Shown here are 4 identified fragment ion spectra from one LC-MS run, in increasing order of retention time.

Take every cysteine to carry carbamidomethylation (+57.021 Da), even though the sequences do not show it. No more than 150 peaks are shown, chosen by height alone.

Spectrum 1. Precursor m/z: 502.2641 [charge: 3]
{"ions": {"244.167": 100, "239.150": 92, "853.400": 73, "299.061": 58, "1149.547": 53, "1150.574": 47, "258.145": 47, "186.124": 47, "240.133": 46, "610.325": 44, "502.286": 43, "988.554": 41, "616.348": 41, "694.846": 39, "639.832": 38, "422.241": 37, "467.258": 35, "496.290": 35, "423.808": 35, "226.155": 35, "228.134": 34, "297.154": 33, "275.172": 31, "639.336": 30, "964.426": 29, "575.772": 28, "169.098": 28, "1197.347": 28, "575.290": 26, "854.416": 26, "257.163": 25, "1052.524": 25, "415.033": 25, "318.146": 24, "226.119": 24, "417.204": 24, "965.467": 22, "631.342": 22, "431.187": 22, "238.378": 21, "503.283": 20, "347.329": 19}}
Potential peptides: {"VQKPAQGGESTFQK": "probable, 90%"}
Mods: none
Chemical formula: C65H105N19O22
Calculated mass: 1503.7682 Da
Precursor error: +1.5 ppm
Matched intensity: 36%
Precursor neutral mass: 1503.770 Da
Ions assigned: 228.134 b2, 257.163 y2-H2O, 258.145 y2-NH3, 275.172 y2, 297.154 y5-NH3^2+, 422.241 y3, 575.290 y11^2+, 610.325 y5, 639.336 y12^2+, 639.832 y12^2+ isotope, 694.846 y13-NH3^2+, 853.400 y8, 964.426 y9-NH3, 965.467 b10-NH3, 1149.547 y11

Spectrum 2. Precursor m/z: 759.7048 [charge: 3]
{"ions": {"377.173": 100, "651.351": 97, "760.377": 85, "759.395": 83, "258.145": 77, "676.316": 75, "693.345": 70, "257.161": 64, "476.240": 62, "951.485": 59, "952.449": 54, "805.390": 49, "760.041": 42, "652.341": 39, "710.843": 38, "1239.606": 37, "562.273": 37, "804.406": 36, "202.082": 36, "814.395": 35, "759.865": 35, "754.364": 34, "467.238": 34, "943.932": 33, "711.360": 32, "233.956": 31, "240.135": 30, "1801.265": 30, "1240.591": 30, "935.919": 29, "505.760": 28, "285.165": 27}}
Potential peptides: {"QRYNNKFSSSNNSVYNVQK": "probable, 85%", "none of these": "unlikely, 15%"}
Mods: none
Chemical formula: C97H149N31O33
Calculated mass: 2276.0934 Da
Precursor error: -0.4 ppm
Matched intensity: 47%
Precursor neutral mass: 2276.093 Da
Ions assigned: 202.082 int(SN), 257.161 y2-H2O, 258.145 y2-NH3, 285.165 b2, 467.238 b7-H2O^2+, 476.240 b7^2+, 562.273 b4, 651.351 y5, 676.316 b5, 804.406 b6, 943.932 b16-NH3^2+, 951.485 b7, 952.449 b16^2+, 1239.606 y11

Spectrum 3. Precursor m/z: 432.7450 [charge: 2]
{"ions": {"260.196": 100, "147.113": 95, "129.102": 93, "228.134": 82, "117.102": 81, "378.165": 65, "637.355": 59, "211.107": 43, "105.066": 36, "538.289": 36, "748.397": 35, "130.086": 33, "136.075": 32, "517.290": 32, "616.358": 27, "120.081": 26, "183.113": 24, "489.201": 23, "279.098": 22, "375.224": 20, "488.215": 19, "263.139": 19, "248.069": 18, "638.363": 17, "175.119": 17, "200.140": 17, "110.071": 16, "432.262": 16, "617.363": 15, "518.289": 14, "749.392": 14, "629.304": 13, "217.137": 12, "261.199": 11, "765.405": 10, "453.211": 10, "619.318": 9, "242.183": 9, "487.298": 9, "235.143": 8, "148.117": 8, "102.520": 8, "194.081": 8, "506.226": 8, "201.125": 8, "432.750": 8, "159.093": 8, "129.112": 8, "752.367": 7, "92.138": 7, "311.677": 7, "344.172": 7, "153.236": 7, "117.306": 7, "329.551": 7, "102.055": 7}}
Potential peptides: {"VQVYDIK": "confident, 99%"}
Mods: none
Chemical formula: C40H65N9O12
Calculated mass: 863.4753 Da
Precursor error: +0.2 ppm
Matched intensity: 57%
Precursor neutral mass: 863.475 Da
Ions assigned: 129.102 y1-H2O, 130.086 y1-NH3, 136.075 immonium Y, 147.113 y1, 148.117 y1 isotope, 200.140 a2, 211.107 b2-NH3, 228.134 b2, 235.143 int(VY-CO), 260.196 y2, 261.199 y2 isotope, 263.139 int(VY), 279.098 int(YD), 375.224 y3, 378.165 int(VYD), 506.226 int(QVYD), 538.289 y4, 637.355 y5, 638.363 y5 isotope

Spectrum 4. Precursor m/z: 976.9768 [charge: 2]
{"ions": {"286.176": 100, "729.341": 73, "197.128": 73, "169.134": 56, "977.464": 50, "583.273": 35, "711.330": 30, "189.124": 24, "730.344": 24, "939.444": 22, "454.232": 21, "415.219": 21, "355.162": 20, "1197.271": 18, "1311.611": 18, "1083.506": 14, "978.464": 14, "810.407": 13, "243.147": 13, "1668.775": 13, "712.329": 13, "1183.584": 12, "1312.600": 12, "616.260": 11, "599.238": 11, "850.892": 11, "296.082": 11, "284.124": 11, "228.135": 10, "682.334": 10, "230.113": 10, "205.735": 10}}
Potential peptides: {"DEENKIPDAAVEVQEPVA": "probable, 90%"}
Mods: none
Chemical formula: C83H133N21O33
Calculated mass: 1951.9375 Da
Precursor error: +0.8 ppm
Matched intensity: 74%
Precursor neutral mass: 1951.939 Da
Ions assigned: 169.134 int(PV-CO), 189.124 y2, 197.128 int(PV), 228.135 int(VQ), 243.147 int(NK), 284.124 int(PDA), 286.176 y3, 355.162 int(QEP), 415.219 y4, 454.232 int(VQEP), 583.273 b11-NH3^2+, 599.238 b5-NH3, 616.260 b5, 711.330 b6-H2O, 712.329 b6-H2O isotope, 729.341 b6, 730.344 b6 isotope, 1083.506 b10, 1311.611 b12

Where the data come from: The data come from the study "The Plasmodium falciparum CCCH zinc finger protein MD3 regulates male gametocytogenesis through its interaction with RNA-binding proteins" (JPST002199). BioID proximity labelling in gametocytes, streptavidin enrichment of biotinylated proteins, then LC-MS/MS proteomics. The digest was prepared with trypsin. The data were collected using HCD fragmentation.